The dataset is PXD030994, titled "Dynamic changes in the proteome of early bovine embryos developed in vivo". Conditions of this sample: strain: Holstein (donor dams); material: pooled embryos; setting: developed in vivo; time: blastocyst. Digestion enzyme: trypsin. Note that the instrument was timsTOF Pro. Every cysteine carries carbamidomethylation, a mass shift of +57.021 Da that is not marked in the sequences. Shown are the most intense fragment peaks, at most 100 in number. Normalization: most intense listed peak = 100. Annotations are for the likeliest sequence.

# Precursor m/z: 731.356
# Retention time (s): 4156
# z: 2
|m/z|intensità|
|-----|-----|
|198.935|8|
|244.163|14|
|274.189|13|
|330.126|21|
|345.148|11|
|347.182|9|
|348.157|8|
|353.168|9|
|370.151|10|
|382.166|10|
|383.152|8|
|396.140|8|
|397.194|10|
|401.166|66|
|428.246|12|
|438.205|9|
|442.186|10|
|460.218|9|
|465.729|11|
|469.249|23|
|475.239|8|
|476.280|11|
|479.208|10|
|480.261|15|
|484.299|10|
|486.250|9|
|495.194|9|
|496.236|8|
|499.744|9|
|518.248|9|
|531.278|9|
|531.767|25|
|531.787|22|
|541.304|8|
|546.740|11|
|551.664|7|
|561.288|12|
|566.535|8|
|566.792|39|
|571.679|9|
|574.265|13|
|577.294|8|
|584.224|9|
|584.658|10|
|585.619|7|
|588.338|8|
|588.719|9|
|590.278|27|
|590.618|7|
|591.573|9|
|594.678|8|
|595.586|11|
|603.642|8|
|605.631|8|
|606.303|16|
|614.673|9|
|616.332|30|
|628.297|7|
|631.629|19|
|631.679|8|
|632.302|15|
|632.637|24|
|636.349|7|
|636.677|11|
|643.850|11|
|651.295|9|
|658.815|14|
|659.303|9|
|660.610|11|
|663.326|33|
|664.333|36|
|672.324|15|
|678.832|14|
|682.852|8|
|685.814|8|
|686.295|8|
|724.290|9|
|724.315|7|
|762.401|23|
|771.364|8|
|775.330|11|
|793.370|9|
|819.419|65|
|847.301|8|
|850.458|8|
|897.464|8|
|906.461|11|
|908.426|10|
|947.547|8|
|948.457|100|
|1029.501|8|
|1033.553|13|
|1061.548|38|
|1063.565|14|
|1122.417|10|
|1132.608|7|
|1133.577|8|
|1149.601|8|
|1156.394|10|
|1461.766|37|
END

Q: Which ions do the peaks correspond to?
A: 469.249 y3, 606.303 y4, 663.326 y5, 762.401 y6, 819.419 y7, 948.457 y8, 1061.548 y9, 531.278 y9(2+), 1132.608 y10, 566.792 y10(2+), 616.332 y11(2+), 330.126 b3, 401.166 b4, 465.729 y8-H2O(2+), 383.152 b4-H2O, 496.236 b5-H2O

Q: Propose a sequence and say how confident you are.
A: DDVALEGVGHFFR
Match probability: 0.99

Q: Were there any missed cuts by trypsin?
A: Zero.

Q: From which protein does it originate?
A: Ferritin light chain (FTL, O46415), residues 41 to 53; number of other genes with the same peptide: 5.

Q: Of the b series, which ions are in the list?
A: b3 and b4.

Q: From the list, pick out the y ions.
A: y3, y4, y5, y6, y7, y8, y9, y10 and y11.